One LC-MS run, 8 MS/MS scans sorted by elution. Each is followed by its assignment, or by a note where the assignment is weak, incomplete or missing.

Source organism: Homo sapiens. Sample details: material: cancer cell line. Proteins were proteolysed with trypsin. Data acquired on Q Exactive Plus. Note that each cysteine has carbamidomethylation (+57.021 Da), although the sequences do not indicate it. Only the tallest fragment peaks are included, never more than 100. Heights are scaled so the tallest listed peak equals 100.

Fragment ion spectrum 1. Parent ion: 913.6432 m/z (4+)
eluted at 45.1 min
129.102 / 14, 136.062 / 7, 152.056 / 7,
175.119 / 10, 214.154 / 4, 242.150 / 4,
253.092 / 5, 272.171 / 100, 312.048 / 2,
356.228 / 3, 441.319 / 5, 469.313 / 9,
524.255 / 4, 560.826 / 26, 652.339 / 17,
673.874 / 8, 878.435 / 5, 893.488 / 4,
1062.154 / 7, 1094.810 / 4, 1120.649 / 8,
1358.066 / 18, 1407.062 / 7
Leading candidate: KVQIPVSRPDPEPVS[+79.9663]DNEEDS[+79.9663]YDEEIHDPR (25%) / KVQIPVSRPDPEPVS[+79.9663]DNEEDSY[+79.9663]DEEIHDPR (15%) / KVQIPVSRPDPEPVSDNEEDS[+79.9663]Y[+79.9663]DEEIHDPR (15%) / something else (45%)
These differ only in where the modification sits.
Ions assigned (top candidate): 175.119 [y1+ +R]; 272.171 [y2+ +P]; 524.255 [y4+ +HD]; 356.228 [b3+ +KVQ]; 469.313 [b4+ +I]; 1120.649 [b10+]; 560.826 [b10++]; 673.874 [b12++ +PE]; 441.319 [a4+]; 214.154 [int(QI-CO)]; 242.150 [int(QI)]; 253.092 [int(HD)]; 652.339 [int(PVSRPD)]

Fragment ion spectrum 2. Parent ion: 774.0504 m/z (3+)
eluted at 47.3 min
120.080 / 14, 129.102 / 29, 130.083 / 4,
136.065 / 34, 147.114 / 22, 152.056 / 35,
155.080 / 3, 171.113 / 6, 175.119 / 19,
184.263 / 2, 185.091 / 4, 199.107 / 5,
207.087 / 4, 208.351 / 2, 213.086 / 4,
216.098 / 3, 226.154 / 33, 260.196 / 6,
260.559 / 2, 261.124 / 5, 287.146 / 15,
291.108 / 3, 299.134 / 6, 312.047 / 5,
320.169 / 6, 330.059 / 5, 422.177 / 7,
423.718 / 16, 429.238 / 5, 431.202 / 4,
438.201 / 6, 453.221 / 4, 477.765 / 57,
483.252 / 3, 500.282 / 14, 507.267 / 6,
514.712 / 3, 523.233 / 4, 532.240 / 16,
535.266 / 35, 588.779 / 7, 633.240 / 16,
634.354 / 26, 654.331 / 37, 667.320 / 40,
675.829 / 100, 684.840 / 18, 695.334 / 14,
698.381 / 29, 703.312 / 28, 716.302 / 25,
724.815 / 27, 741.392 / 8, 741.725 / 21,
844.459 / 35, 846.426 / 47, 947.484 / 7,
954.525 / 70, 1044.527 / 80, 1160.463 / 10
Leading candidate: SQS[+79.9663]HLPYFTPKPPQDSAVIK (70%) / S[+79.9663]QSHLPYFTPKPPQDSAVIK (20%)
These differ only in where the modification sits.
Organism: Homo sapiens
Ions assigned (top candidate): 147.114 [y1+ +K]; 260.196 [y2+ +I]; 429.238 [y8++]; 954.525 [y9+ +P]; 477.765 [y9++]; 844.459 [y15++]; 216.098 [b2+ +SQ]; 633.240 [b5+ +S[+79.9663]HL]; 129.102 [y1-H2O+]; 1044.527 [y18-NH3++]; 422.177 [b4-H3PO4+]; 535.266 [b5-H3PO4+]; 741.392 [p-H3PO4+++]; 438.201 [int(PPQD)]; 120.080 [immonium F]

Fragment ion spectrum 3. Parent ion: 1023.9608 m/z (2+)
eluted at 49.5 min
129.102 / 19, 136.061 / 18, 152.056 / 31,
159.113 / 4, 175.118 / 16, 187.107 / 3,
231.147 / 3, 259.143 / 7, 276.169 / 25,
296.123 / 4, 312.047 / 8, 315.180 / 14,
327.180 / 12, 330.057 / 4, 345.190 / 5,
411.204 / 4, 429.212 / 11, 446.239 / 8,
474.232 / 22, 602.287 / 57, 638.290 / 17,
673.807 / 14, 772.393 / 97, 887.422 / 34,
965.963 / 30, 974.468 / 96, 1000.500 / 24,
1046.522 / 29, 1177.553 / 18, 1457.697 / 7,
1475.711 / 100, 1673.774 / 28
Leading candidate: KFS[+79.9663]EPNTYIDGLPSQDR (98%)
Backbone bonds with an ion: 7 of 16
Organism: Homo sapiens
Order taken from the database: K1-F2, S3-E4, P5-Y8, G11-L12, P13-D16
Ions assigned: 175.118 [y1+ +R]; 602.287 [y5+]; 772.393 [y7+ +GL]; 887.422 [y8+ +D]; 1000.500 [y9+ +I]; 1475.711 [y13+]; 276.169 [b2+ +KF]; 1457.697 [y13-H2O+]; 1673.774 [y15-H3PO4+]; 259.143 [b2-NH3+]; 345.190 [b3-H3PO4+]; 474.232 [b4-H3PO4+]; 1177.553 [b10-H3PO4+]

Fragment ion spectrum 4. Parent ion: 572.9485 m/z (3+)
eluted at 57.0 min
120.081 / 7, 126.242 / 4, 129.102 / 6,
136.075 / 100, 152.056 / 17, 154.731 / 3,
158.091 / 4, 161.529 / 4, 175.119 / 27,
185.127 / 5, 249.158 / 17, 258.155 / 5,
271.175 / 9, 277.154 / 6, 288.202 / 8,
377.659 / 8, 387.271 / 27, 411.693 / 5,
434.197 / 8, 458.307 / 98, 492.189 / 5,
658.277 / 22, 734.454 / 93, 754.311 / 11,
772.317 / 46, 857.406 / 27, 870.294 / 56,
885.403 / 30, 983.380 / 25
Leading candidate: RTS[+79.9663]SEDNLYLAVLR (50%) / RTSS[+79.9663]EDNLYLAVLR (45%)
These differ only in where the modification sits.
Organism: Homo sapiens
Ions assigned (top candidate): 175.119 [y1+ +R]; 288.202 [y2+ +L]; 387.271 [y3+ +V]; 458.307 [y4+ +A]; 734.454 [y6+ +YL]; 258.155 [b2+ +RT]; 870.294 [b7+]; 983.380 [b8+ +L]; 492.189 [b8++]; 158.091 [y1-NH3+]; 271.175 [y2-NH3+]; 658.277 [b6-H3PO4+]; 772.317 [b7-H3PO4+]; 885.403 [b8-H3PO4+]; 185.127 [int(LA)]; 249.158 [int(LY-CO)]; 277.154 [int(LY)]; 136.075 [immonium Y]

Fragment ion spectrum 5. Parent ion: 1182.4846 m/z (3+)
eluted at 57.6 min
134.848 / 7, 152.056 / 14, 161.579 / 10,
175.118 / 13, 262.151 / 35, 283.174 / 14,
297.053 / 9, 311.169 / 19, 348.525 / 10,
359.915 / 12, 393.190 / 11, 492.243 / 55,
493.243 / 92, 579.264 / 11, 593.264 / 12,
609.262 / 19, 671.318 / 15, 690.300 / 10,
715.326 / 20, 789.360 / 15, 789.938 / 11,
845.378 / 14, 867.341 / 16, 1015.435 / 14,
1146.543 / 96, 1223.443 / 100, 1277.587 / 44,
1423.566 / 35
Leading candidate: HLAGYESSSTLMTSELESTSLGDS[+79.9663]DEEDTMSR (90%)
Backbone bonds with an ion: 9 of 31
Organism: Homo sapiens
Order taken from the database: H1-E6, S9-L11, T13-D25, D28-T29
Ions assigned: 175.118 [y1+ +R]; 262.151 [y2+ +S]; 393.190 [y3+ +M]; 609.262 [y5+ +DT]; 867.341 [y7+ +EE]; 671.318 [b6+]; 845.378 [b8+ +SS]; 1146.543 [b11+ +STL]; 1277.587 [b12+ +M]; 1223.443 [y11-H3PO4+]; 1423.566 [y13-H3PO4+]; 1015.435 [b10-H2O+]

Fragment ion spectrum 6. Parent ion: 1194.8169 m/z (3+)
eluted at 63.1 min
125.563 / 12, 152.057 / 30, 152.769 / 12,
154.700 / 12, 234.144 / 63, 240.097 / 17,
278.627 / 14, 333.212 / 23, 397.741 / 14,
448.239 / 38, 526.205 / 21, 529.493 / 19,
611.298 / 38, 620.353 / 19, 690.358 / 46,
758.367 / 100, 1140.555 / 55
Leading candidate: DCLHPEDYDTLQEENDETAS[+79.9663]PADVFYDVSK (45%) / DCLHPEDYDTLQEENDET[+79.9663]ASPADVFYDVSK (5%) / something else (50%)
These differ only in where the modification sits.
Ions assigned (top candidate): 234.144 [y2+ +SK]; 333.212 [y3+ +V]; 448.239 [y4+ +D]; 611.298 [y5+ +Y]; 758.367 [y6+ +F]; 1140.555 [y10+]; 526.205 [b4+]

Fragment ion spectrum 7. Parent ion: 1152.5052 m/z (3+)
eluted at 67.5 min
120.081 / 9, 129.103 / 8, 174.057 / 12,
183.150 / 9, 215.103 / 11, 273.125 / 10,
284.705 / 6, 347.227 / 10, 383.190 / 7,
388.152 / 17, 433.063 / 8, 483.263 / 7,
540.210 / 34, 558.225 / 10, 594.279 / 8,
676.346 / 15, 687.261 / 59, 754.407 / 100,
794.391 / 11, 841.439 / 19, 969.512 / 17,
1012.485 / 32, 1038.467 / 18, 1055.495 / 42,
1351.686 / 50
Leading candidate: [+42.0106]-MVDSTEYEVASQPEVETS[+79.9663]PLGDGASPGPEQVK (25%) / [+42.0106]-MVDSTEYEVAS[+79.9663]QPEVETSPLGDGASPGPEQVK (10%) / [+42.0106]-MVDS[+79.9663]TEYEVASQPEVETSPLGDGASPGPEQVK (10%) / [+42.0106]-MVDST[+79.9663]EYEVASQPEVETSPLGDGASPGPEQVK (5%) / something else (50%)
These differ only in where the modification sits.
Ions assigned (top candidate): 754.407 [y7+]; 841.439 [y8+ +S]; 969.512 [y10+ +GA]; 1351.686 [y14+]; 676.346 [y14++]; 174.057 [b1+ +[+42.0106]-M]; 273.125 [b2+ +V]; 388.152 [b3+ +D]; 129.103 [y1-H2O+]; 558.225 [b5-H2O+]; 687.261 [b6-H2O+]; 215.103 [int(VD)]; 383.190 [int(PLGD)]

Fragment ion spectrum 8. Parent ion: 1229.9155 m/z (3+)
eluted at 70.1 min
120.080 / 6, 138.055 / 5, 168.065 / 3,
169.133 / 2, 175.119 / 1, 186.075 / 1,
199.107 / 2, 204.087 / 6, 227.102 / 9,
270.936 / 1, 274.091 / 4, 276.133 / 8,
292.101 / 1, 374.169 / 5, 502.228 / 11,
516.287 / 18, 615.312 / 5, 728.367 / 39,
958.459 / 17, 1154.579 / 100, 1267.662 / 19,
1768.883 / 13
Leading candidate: SLPVHTS[+79.9663]PQNMLMFQQPEFQLPVTEPDINNR (40%) / S[+79.9663]LPVHTSPQNMLMFQQPEFQLPVTEPDINNR (10%) / SLPVHT[+79.9663]SPQNMLMFQQPEFQLPVTEPDINNR (5%) / something else (45%)
These differ only in where the modification sits.
Ions assigned (top candidate): 175.119 [y1+ +R]; 516.287 [y4+ +INN]; 728.367 [y6+ +PD]; 958.459 [y8+ +TE]; 1154.579 [y10+ +PV]; 1267.662 [y11+ +L]; 1768.883 [y15+]; 199.107 [int(PE-CO)]; 227.102 [int(PE)]; 276.133 [int(FQ)]; 374.169 [int(PEF)]; 502.228 [int(QPEF)]; 615.312 [int(PEFQL)]; 120.080 [immonium F]